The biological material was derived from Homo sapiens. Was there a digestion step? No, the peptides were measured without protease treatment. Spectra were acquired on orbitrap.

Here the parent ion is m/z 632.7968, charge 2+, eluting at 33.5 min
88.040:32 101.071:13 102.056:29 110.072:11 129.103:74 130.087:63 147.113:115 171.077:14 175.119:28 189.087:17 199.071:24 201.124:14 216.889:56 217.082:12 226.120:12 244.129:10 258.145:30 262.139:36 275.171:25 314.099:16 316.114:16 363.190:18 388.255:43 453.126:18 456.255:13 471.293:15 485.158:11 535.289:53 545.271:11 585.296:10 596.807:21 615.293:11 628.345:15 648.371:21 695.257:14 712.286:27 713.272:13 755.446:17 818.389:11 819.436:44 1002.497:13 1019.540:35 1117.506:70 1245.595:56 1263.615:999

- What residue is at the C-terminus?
  Lysine [K].

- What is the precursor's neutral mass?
  The m/z less the proton mass (1.00728), all multiplied by 2, is 1263.579 Da.

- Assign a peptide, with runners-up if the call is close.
  1. ESDNGNIM(+15.99)IQK: firm

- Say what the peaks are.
  147.113 y1; 275.171 y2; 388.255 y3; 535.289 y4; 648.371 y5; 819.436 y7; 217.082 b2; 129.103 y1-H2O; 130.087 y1-NH3; 258.145 y2-NH3; 471.293 y4-CH4SO; 199.071 b2-H2O; 314.099 b3-H2O; 485.158 b5-H2O; 712.286 b7-H2O; 713.272 b7-NH3; 102.056 a1; 189.087 a2; 88.040 D immonium; 101.071 Q immonium

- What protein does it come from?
  Ragulator complex protein LAMTOR5 (LAMTOR5, O43504), residues 68 to 78.

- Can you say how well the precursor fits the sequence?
  Expected m/z 632.7955; deviation +2.0 ppm.

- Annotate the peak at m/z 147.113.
  At m/z 147.113 the ion is y1, which denotes the last residue (K), charge 1+.